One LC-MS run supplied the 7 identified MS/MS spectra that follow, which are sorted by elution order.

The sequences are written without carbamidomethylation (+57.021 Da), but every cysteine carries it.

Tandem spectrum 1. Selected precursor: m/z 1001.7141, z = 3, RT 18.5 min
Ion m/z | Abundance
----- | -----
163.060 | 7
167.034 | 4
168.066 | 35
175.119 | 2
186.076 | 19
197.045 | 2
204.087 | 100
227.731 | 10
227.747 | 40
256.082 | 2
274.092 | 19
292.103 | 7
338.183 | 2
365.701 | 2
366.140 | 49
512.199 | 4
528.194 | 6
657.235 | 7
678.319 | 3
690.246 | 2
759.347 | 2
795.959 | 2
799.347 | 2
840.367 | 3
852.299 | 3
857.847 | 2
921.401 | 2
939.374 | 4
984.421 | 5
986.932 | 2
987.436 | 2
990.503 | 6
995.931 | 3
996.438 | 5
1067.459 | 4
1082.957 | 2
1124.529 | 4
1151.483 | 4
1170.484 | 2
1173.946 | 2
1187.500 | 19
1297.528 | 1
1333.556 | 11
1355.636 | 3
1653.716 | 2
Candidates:
1) N[Glycan:HexNAc3Hex6Fuc1NeuAc1]ASNMEYR - 90%
Mods: an N-glycan of composition HexNAc3Hex6Fuc1NeuAc1 on N1 | Monoisotopic mass: 3002.1215 Da | Mass error: -0.3 ppm
Peak labels:
168.07	ox HexNAc-2H2O
175.12	y1
186.08	ox HexNAc-H2O
204.09	ox HexNAc
274.09	ox NeuAc-H2O
292.10	ox NeuAc
338.18	y2
366.14	ox HexHexNAc
512.20	ox HexHexNAcFuc
528.19	ox Hex2HexNAc
657.24	ox HexHexNAcNeuAc
799.35	y6
857.85	Y4^2
984.42	Y0
1187.50	Y1
1333.56	Y1+Fuc

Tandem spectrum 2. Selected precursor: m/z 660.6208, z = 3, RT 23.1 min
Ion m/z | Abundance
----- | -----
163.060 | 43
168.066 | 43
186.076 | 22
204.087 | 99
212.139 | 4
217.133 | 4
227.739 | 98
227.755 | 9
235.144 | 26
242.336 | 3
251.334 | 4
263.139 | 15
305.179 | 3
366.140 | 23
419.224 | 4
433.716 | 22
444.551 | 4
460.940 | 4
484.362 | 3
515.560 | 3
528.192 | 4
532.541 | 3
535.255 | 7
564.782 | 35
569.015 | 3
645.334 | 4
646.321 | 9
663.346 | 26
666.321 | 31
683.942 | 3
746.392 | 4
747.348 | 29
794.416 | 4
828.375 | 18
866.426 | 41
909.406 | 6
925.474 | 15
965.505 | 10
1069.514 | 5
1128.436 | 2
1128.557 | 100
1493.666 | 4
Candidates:
1) YVPFN[Glycan:HexNAc2Hex4]GTK - 90%
Mods: an N-glycan of composition HexNAc2Hex4 on N5 | Monoisotopic mass: 1978.8406 Da | Mass error: +0.0 ppm
Peak labels:
168.07	ox HexNAc-2H2O
186.08	ox HexNAc-H2O
204.09	ox HexNAc
235.14	a2
263.14	b2
305.18	y3
366.14	ox HexHexNAc
419.22	y4
444.55	Y2^3
528.19	ox Hex2HexNAc
564.78	Y1^2
645.33	y6-18
646.32	y6-17
663.35	y6
666.32	Y2^2
747.35	Y3^2
828.38	Y4^2
909.41	Y5^2
925.47	Y0
1128.56	Y1
1493.67	Y3

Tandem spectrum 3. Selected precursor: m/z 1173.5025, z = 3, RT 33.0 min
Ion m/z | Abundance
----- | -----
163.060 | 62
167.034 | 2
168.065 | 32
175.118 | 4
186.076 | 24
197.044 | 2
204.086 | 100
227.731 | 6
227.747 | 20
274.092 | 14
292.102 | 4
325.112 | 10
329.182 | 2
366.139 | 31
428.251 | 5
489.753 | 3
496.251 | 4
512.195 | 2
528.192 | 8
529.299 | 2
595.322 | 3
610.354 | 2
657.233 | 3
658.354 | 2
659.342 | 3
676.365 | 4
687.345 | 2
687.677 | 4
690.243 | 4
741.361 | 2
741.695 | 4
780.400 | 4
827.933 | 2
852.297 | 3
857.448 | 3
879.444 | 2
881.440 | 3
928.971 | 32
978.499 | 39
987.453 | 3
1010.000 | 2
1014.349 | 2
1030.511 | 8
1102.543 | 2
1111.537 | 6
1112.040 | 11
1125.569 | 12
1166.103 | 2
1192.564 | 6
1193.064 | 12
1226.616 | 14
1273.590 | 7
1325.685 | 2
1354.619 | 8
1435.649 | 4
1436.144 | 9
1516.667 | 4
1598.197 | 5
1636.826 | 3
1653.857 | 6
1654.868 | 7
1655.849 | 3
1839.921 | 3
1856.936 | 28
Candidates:
1) LTNVTFPTGQVSSFR, glycosylated (about 1865 Da of glycan, composition uncertain) - 90%
Peak labels:
168.07	ox HexNAc-2H2O
175.12	y1
186.08	ox HexNAc-H2O
204.09	ox HexNAc
329.18	b3
366.14	ox HexHexNAc
428.25	b4
489.75	y9^2
496.25	y4
528.19	ox Hex2HexNAc
529.30	b5
595.32	y5
658.35	b6-18
659.34	b6-17
676.37	b6
687.35	Y2^3
687.68	Y2^3 13C
741.36	Y3^3
741.70	Y3^3 13C
780.40	y7
857.45	b8-17
881.44	y8
928.97	Y1^2
978.50	y9
1030.51	Y2^2
1111.54	Y3^2
1112.04	Y3^2 13C
1125.57	y10
1192.56	Y4^2
1193.06	Y4^2 13C
1226.62	y11
1273.59	Y5^2
1325.69	y12
1653.86	Y0
1654.87	Y0 13C
1856.94	Y1

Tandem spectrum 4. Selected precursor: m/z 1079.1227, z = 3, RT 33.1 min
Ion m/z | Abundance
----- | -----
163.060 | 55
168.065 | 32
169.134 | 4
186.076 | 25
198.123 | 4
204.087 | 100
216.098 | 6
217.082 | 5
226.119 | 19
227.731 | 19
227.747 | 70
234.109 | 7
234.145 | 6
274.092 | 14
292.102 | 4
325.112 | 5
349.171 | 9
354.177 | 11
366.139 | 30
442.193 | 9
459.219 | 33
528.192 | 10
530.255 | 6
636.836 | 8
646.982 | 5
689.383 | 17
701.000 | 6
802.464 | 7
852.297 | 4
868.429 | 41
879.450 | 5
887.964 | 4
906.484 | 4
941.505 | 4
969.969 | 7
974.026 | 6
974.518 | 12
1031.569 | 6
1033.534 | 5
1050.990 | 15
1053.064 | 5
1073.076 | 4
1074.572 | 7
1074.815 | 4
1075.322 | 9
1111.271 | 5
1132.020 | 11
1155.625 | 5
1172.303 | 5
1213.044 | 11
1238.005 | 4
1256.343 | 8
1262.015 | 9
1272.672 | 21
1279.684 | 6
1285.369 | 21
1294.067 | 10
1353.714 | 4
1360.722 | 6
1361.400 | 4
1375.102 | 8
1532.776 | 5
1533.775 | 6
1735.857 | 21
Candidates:
1) NCNLTQIGGLIDSK, glycosylated (about 1703 Da of glycan, composition uncertain) - 90%
Peak labels:
168.07	ox HexNAc-2H2O
186.08	ox HexNAc-H2O
204.09	ox HexNAc
234.15	y2
349.17	y3
366.14	ox HexHexNAc
528.19	ox Hex2HexNAc
646.98	Y2^3
689.38	y7
701.00	Y3^3
802.46	y8
868.43	Y1^2
969.97	Y2^2
1031.57	y10
1050.99	Y3^2
1132.02	Y4^2
1213.04	Y5^2
1532.78	Y0
1533.78	Y0 13C
1735.86	Y1

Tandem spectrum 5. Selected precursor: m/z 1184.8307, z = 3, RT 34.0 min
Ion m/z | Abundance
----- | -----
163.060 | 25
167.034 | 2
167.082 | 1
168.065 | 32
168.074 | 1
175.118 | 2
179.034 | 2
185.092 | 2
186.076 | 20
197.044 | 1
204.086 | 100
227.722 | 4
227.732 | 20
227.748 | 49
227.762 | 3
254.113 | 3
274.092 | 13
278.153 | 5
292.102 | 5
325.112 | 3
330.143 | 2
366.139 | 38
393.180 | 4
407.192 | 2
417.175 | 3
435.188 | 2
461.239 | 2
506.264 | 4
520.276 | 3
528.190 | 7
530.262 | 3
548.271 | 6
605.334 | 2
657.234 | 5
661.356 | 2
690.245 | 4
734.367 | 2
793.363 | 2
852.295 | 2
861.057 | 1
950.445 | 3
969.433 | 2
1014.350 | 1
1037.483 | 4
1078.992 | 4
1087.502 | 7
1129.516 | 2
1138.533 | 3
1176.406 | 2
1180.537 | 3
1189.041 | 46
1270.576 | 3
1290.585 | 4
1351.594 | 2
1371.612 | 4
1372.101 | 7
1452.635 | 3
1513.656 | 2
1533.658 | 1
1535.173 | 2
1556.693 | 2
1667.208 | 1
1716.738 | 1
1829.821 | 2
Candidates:
1) SPSYIICNTTSSEEVLDMK carrying about 1378 Da of N-glycan of unsettled composition - 90%
Peak labels:
167.08	b2-18
168.07	ox HexNAc-2H2O
185.09	b2
186.08	ox HexNAc-H2O
204.09	ox HexNAc
254.11	b3-18
278.15	y2
366.14	ox HexHexNAc
393.18	y3
407.19	a4
417.18	b4-18
435.19	b4
461.24	int PSYI
506.26	y4
520.28	a5
528.19	ox Hex2HexNAc
530.26	b5-18
548.27	b5
605.33	y5
661.36	b6
950.45	y8
1037.48	y9
1087.50	Y0^2
1138.53	y10
1189.04	Y1^2
1290.59	Y2^2
1371.61	Y3^2
1452.64	Y4^2
1513.66	y13
1533.66	Y5^2

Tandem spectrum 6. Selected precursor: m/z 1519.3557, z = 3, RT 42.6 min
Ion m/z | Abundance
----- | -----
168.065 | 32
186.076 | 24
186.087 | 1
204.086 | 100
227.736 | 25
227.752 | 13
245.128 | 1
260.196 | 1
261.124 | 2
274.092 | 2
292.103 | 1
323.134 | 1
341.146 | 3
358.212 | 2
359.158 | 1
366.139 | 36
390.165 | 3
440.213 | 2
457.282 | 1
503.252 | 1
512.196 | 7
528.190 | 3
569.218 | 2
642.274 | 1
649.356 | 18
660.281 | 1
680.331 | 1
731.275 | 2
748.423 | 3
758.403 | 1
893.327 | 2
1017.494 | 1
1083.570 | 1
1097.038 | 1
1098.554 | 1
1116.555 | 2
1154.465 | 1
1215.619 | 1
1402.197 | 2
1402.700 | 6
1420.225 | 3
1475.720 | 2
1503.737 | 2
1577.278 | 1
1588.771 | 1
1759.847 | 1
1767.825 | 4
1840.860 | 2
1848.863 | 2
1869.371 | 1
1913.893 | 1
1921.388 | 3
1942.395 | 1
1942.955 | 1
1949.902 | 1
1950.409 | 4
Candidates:
1) EQTVSDPFLVVSNTSTFVPYEIK plus an N-glycan near 1956 Da; its composition is open - 90%
Peak labels:
168.07	ox HexNAc-2H2O
186.08	ox HexNAc-H2O
204.09	ox HexNAc
245.13	int PF
260.20	y2
261.12	int PY
341.15	b3-18
358.21	int PFL
359.16	b3
366.14	ox HexHexNAc
390.17	int PYE
440.21	b4-18
457.28	int PFLV
503.25	int PYEI
512.20	ox HexHexNAcFuc
528.19	ox Hex2HexNAc
642.27	b6-18
649.36	y5
660.28	b6
748.42	y6
1017.49	b9
1083.57	y9
1098.55	b10-18
1116.56	b10
1215.62	b11
1402.20	Y1^2
1503.74	Y2^2

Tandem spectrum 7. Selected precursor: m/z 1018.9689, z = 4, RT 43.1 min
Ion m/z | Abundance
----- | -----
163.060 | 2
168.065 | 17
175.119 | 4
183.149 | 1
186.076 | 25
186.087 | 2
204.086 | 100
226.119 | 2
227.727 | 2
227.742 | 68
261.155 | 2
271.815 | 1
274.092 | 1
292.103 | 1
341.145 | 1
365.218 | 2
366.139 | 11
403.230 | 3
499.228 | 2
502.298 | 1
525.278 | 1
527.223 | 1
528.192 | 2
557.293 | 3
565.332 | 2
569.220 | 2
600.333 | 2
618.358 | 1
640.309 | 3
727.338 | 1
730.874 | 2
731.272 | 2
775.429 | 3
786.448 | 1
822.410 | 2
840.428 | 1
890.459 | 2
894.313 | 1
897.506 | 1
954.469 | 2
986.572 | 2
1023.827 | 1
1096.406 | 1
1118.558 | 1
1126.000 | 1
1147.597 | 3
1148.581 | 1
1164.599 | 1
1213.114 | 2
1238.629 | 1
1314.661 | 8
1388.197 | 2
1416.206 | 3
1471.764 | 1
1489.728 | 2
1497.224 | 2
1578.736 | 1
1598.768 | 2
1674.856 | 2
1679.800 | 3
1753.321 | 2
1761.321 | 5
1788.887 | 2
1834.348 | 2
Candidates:
1) DPAGWLSINPINGTVDTTAVLDR carrying about 1648 Da of N-glycan of unsettled composition - 90%
Peak labels:
168.07	ox HexNAc-2H2O
175.12	y1
186.08	ox HexNAc-H2O
204.09	ox HexNAc
226.12	int PAG
341.15	b4
366.14	ox HexHexNAc
403.23	y3
499.23	a5
502.30	y4
525.28	int PAGWL
527.22	b5
528.19	ox Hex2HexNAc
640.31	b6
727.34	b7
775.43	y7
822.41	b8-18
840.43	b8
890.46	y8
954.47	b9
1147.60	y11
1164.60	b11
1213.11	Y0^2
1314.66	Y1^2
1416.21	Y2^2
1471.76	y14
1497.22	Y3^2

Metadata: Enzymatic digestion was performed using trypsin. Fragmentation | HCD.